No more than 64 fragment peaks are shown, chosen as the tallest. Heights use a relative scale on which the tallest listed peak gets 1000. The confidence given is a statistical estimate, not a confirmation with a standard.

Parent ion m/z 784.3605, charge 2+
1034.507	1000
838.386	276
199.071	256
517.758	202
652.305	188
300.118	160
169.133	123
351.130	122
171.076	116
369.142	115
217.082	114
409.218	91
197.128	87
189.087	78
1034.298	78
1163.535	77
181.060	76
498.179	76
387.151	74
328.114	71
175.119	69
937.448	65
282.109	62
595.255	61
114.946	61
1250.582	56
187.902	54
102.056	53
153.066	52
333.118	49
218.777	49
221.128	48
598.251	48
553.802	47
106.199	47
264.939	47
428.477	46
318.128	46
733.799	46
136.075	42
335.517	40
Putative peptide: ESTSEPVWNESFR
Match confidence: highly likely, 90%
Mods: none | Elemental formula: C68H98N18O25 | Mass error: +7.3 ppm | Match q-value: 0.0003 | Source protein: Phospholipase D (LOC112287898, A9S9E2) | Organism: Physcomitrium patens | Measured neutral mass: 1566.706 Da | Stretches of unproven order: E1-S2, N9-E10, S11-F12
Marked peaks:
  102.056 a1
  169.133 internal PV-CO
  175.119 y1
  189.087 a2
  197.128 internal PV
  199.071 b2-H2O
  217.082 b2
  300.118 b3-H2O
  318.128 b3
  387.151 b4-H2O
  409.218 y3
  517.758 y8(2+)
  652.305 y5
  838.386 y6
  937.448 y7
  1034.507 y8
  1163.535 y9
  1250.582 y10

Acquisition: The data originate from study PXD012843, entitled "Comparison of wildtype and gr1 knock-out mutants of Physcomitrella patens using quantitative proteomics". Organism: Physcomitrium patens. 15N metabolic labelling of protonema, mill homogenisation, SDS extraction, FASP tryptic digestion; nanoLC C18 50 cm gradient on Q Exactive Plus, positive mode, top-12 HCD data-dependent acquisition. The sample: material: protonema; treatment: high light; time: 1 h; mixed genotypes: wild type background (plastid roGFP2 sensor line) and gr1 knockout. The proteins had been digested by trypsin. The fragments were produced by HCD.